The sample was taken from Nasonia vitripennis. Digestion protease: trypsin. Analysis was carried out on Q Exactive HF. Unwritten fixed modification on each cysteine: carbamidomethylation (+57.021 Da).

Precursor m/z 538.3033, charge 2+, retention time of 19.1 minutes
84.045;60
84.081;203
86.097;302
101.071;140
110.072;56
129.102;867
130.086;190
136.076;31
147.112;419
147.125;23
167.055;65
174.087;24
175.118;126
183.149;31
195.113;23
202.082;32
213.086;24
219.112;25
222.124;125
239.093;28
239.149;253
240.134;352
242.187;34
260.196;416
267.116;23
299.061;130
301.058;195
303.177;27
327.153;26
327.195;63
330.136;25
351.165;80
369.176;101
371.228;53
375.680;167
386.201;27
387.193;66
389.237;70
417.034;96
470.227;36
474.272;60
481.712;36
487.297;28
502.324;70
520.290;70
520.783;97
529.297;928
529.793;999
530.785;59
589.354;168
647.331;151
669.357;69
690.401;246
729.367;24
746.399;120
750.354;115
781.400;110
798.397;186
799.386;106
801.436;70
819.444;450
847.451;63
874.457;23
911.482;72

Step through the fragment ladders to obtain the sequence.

Precursor neutral mass is 1074.592 Da (m/z 538.3033, charge state 2+).

y ladder, read from the C-terminal end, beginning with water plus a proton (19.018):
y1 147.112: +128.094 = K
y2 260.196: +113.084 = L/I
y3 389.237: +129.041 = E
y4 502.324: +113.087 = L/I
y5 589.354: +87.030 = S
y6 690.401: +101.047 = T
y7 819.444: +129.043 = E
Beyond the last y ion, up to the whole peptide (MH+): 256.16 = a gap, perhaps K + Q

Combined: [256.16]ETSLELK. These steps give only the mass of each gap. L stands for leucine or isoleucine, which have the same mass.

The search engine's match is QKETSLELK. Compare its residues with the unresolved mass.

The gap of 256.16 is QK, calculated 256.154.
Its calculated mass is 1074.592 Da, and the precursor gives 1074.592.

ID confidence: very high
Fragment assignments:
84.045 imm. E-H2O
84.081 imm. K-NH3
86.097 imm. L/I
101.071 a1
129.102 y1-H2O
130.086 y1-NH3
147.112 y1
239.149 b2-H2O
240.134 b2-NH3
242.187 y2-H2O
260.196 y2
369.176 b3-NH3
371.228 y3-H2O
386.201 b3
389.237 y3
470.227 b4-NH3
474.272 y8 2+
502.324 y4
529.297 prec-H2O 2+
529.793 prec-NH3 2+
589.354 y5
669.357 b6-H2O
690.401 y6
798.397 b7-H2O
799.386 b7-NH3
801.436 y7-H2O
819.444 y7
911.482 b8-H2O